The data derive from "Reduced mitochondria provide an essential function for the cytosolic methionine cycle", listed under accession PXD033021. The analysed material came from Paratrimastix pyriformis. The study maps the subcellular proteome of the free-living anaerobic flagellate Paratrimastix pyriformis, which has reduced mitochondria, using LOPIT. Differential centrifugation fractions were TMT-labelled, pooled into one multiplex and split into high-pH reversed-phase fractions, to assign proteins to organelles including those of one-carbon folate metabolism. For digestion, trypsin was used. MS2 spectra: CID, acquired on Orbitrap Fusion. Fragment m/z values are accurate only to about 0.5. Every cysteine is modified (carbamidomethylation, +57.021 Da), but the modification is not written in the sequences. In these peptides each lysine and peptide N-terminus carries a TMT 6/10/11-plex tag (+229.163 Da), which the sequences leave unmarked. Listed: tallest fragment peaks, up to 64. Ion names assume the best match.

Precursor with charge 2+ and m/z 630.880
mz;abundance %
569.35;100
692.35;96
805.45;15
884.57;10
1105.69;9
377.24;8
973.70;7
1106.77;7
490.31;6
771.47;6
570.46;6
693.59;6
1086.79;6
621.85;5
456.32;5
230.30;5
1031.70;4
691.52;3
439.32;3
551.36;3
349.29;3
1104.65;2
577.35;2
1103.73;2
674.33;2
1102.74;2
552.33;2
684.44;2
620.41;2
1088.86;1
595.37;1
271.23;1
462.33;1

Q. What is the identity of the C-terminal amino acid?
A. Arginine, R.

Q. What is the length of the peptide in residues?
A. 9 residues.

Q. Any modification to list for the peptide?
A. No, none to report.

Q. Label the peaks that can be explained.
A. 456.32 (y4), 569.35 (y5 +L), 771.47 (y7 +SD), 884.57 (y8 +L), 377.24 (b1 +F), 490.31 (b2 +L), 577.35 (b3 +S), 692.35 (b4 +D), 805.45 (b5 +L), 973.70 (b7 +PA), 1086.79 (b8 +L), 271.23 (y2-NH3), 439.32 (y4-NH3), 551.36 (y5-H2O), 674.33 (b4-H2O), 349.29 (a1), 462.33 (a2), 621.85 (p-H2O(2+)), 570.46 (y5 iso1)

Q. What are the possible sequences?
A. FLSDLPALR 99%

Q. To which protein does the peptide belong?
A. Ribosome production factor 1 (PAPYR_6219, A0ABQ8UI52), residues 938 to 946.

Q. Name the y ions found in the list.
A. y4, y5, y7 and y8.

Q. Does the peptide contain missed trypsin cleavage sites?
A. No missed cleavages.

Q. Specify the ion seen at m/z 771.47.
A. Peak at m/z 771.47, assigned y7: the last 7 residues (SDLPALR), charge 1+.